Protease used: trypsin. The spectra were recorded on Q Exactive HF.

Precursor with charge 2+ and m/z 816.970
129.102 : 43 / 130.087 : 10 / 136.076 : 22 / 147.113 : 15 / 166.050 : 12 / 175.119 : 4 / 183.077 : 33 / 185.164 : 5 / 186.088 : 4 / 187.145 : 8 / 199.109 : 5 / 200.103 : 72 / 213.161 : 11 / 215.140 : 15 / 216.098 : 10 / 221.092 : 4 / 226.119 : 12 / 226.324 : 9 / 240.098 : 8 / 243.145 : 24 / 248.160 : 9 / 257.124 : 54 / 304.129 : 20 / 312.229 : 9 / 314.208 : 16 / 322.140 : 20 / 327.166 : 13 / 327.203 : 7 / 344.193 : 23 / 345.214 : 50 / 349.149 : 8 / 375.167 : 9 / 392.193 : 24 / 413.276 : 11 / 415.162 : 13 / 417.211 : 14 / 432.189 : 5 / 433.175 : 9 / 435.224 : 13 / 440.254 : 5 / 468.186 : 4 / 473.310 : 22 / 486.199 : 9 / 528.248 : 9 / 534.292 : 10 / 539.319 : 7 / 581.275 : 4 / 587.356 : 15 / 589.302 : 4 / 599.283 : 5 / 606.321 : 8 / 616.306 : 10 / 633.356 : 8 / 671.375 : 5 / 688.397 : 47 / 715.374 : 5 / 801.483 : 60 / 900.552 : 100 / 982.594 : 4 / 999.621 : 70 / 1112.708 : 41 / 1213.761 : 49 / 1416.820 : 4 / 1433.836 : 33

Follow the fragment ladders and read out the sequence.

Precursor: m/z 816.970; charge: 2+; neutral mass: 1631.925 Da.

y ions: C-terminus first, starting mass water plus a proton (19.018):
y1 147.113: +128.095 = K
y2 248.160: +101.047 = T
y3 345.214: +97.054 = P
y4 473.310: +128.096 = K
y5 587.356: +114.046 = N
y6 688.397: +101.041 = T
y7 801.483: +113.086 = L/I
y8 900.552: +99.069 = V
y9 999.621: +99.069 = V
y10 1112.708: +113.087 = L/I
y11 1213.761: +101.053 = T
y13 1433.836: +220.075 = possibly G + Y
What remains between the final y ion and the whole peptide (MH+)? 199.10 = possibly A + Q

b ladder (N-terminus first), start = proton (1.007):
b2 200.103: +199.096 = possibly A + Q
b3 257.124: +57.021 = G

Across the two ladders, b 257.124 to the complement of y 1213.761: 163.06 = Y

Combined: <199.096>GYTLVVLTNKPTK. These steps give only the mass of each gap. Mass does not tell L from I, so L stands for either.

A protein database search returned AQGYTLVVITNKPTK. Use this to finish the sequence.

Gap 199.096 -> AQ (199.096)
Calculated mass 1631.925 Da; observed 1631.925 Da.

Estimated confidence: 99%
Assignments: y1 147.113, y2 248.160, y3 345.214, y4 473.310, y5 587.356, y6 688.397, y7 801.483, y8 900.552, y9 999.621, y10 1112.708, y11 1213.761, y13 1433.836, b2 200.103, b3 257.124, y1-H2O 129.102, y1-NH3 130.087, y3-H2O 327.203, y6-NH3 671.375, y9-NH3 982.594, y13-NH3 1416.820, b2-NH3 183.077, b3-NH3 240.098, b6-H2O 616.306, b7-H2O 715.374, internal LV-CO 185.164, internal QG 186.088, internal TL-CO 187.145, internal PT 199.109, internal LV 213.161, internal TL 215.140, internal TN 216.098, internal GY 221.092, internal NK 243.145, internal GYT-H2O 304.129, internal LVV 312.229, internal TLV 314.208, internal GYT 322.140, internal TNK 344.193, internal QGY 349.149, internal TLVV 413.276, internal GYTL 435.224, Y immonium 136.076